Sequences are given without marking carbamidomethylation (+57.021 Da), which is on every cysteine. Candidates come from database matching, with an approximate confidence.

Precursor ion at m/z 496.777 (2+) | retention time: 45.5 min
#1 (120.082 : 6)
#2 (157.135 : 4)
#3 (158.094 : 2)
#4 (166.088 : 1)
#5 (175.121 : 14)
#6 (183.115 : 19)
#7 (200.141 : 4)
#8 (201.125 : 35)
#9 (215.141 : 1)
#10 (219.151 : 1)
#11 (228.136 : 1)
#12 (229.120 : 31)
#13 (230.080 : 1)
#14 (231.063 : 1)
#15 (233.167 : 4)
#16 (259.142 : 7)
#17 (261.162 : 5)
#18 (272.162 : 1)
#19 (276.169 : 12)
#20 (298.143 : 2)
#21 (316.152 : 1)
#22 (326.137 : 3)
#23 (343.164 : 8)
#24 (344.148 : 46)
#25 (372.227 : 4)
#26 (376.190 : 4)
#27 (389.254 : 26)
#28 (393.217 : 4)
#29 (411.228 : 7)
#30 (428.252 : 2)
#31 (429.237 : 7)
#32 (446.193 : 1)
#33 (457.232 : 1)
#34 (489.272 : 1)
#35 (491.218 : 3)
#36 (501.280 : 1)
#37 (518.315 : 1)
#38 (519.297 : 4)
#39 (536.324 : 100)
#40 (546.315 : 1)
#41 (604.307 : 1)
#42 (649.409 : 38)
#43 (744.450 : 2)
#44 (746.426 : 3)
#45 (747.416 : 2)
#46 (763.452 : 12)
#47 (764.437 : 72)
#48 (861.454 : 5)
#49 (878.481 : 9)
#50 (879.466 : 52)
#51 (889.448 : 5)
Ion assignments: y1 +R at 175.121, y2 +T at 276.169, y3 +L at 389.254, y4 +F at 536.324, y5 +I at 649.409, y6 +N(deam) at 764.437, y7 +D at 879.466, b2 +LD at 229.120, b3 +N(deam) at 344.148, b4 +I at 457.232, b5 +F at 604.307, y1-NH3 at 158.094, y2-NH3 at 259.142, y3-NH3 at 372.227, y4-H2O at 518.315, y4-NH3 at 519.297, y6-H2O at 746.426, y6-NH3 at 747.416, y7-H2O at 861.454, b3-H2O at 326.137, a2 at 201.125, a3 at 316.152, a4 at 429.237, int LT at 215.141, int DN(deam) at 231.063, int IF-CO at 233.167, int IF at 261.162, int N(deam)IF at 376.190, int N(deam)IFL at 489.272, int DN(deam)IF at 491.218, immonium F at 120.082
Match: LDN(deam)IFLTR
How sure: high
Chemical formula: C45H73N11O14; Theoretical neutral mass: 991.5338 Da; Intensity explained: 85%; Bond coverage: 7 of 7; Neutral mass: 991.539 Da

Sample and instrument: Organism: Homo sapiens. Enzymatic digestion was performed using trypsin. Acquired with HCD fragmentation.